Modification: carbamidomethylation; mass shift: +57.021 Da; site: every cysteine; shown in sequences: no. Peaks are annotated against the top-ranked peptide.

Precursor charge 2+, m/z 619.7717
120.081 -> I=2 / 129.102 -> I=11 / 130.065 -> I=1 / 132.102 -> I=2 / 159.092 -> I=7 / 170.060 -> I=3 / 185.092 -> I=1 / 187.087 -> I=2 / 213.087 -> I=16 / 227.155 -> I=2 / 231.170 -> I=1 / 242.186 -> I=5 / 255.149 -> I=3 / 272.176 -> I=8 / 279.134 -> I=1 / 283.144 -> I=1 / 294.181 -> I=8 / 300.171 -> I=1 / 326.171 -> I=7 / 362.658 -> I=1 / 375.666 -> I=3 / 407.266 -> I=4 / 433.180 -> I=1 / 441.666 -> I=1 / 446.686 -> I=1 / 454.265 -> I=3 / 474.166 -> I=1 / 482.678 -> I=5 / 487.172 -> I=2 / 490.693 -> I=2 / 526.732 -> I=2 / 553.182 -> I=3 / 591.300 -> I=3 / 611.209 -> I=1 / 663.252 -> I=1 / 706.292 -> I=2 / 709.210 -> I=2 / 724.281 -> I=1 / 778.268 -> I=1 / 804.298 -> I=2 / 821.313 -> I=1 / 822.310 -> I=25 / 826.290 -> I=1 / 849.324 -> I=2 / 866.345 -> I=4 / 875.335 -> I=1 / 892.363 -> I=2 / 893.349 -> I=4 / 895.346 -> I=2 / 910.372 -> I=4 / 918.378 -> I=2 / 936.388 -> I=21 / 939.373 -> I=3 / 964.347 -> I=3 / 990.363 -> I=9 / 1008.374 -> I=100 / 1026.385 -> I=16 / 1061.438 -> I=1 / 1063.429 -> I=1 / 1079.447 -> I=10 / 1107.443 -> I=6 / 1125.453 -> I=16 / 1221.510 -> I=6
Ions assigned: 132.102 y(1) | 231.170 y(2) | 724.281 y(7) | 939.373 y(9) | 300.171 b(2) | 822.310 b(7) | 893.349 b(8) | 1008.374 b(9) | 1107.443 b(10) | 804.298 b(7)-H2O | 875.335 b(8)-H2O | 990.363 b(9)-H2O | 272.176 a(2) | 1079.447 a(10) | 159.092 imm W
Plausible peptides: {"WITNGPDADVL + a calcium ion in place of two protons (+37.947 Da) (site open)": "90%"}
Protein's organism: Caenorhabditis elegans
Observed mass: 1237.529 Da

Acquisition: This sample is of Caenorhabditis elegans origin. Recorded for this sample: strain: syp-4::ha(ie29); gfp::cosa-1(meIs8); genotype: HA-tagged SYP-4, GFP-tagged COSA-1; material: meiotic nuclei from germline; time: young adult (48 hours after L1); medium: peptone-enriched nematode growth medium with E. coli OP50; treatment: bait: anti-HA antibody (SYP-4::HA); extract: anti-HA immunoprecipitation, in-gel digestion. Digested with chymotrypsin.